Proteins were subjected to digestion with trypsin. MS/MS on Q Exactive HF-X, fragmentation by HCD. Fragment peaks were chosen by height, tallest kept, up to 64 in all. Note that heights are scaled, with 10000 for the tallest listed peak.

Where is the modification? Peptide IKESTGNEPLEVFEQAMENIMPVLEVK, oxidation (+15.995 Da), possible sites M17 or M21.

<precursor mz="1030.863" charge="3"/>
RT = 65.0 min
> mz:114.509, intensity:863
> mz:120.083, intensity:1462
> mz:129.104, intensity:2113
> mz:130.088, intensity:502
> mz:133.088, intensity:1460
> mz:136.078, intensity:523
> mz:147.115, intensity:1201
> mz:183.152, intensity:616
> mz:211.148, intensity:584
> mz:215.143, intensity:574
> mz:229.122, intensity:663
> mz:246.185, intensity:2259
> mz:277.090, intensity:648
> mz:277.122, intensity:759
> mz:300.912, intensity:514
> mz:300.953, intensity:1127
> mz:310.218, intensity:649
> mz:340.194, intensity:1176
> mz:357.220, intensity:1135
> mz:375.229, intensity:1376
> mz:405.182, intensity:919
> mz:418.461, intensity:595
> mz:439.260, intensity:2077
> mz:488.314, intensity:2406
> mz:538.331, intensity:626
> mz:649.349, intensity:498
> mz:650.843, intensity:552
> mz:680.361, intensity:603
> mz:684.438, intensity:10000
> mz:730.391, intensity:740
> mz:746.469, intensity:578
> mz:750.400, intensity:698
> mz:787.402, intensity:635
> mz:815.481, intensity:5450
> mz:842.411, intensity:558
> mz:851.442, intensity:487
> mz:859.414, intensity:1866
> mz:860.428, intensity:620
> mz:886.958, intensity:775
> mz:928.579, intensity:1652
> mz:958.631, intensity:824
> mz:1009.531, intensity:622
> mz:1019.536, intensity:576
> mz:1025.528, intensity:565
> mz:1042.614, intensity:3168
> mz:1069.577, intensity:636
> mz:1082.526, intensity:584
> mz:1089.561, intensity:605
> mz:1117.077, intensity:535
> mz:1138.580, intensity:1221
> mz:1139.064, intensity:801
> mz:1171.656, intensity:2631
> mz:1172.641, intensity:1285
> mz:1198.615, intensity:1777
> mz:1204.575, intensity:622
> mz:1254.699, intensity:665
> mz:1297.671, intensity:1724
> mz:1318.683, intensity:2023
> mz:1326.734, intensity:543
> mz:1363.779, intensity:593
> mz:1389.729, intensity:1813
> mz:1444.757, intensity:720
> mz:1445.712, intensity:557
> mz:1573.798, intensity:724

Checked against y7 at 815.481, y9 at 1042.614 and y10 at 1171.656: M17 fits, no fit for M21. Localized to M17: IKESTGNEPLEVFEQAM[Oxidation]ENIMPVLEVK.

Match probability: 0.99
Annotated peaks:
147.115 → y1
246.185 → y2
375.229 → y3
488.314 → y4
684.438 → y6
815.481 → y7
1042.614 → y9
1171.656 → y10
1318.683 → y11
1389.729 → y12
730.391 → b7
1069.577 → b10
1198.615 → b11
1297.671 → b12
649.349 → b12++
1444.757 → b13
1573.798 → b14
787.402 → b14++
886.958 → b16++
129.104 → y1-H2O
130.088 → y1-NH3
357.220 → y3-H2O
1254.699 → y11-CH4SO
650.843 → y11-H2O++
750.400 → y13-H2O++
1009.531 → prec-CH4SO+++
183.152 → internal PL-CO
211.148 → internal PL
229.122 → internal EV
277.090 → internal M[Oxidation]E
277.122 → internal FE
310.218 → internal PVL
340.194 → internal EPL
405.182 → internal FEQ
439.260 → internal PLEV
538.331 → internal PVLEV
120.083 → imm F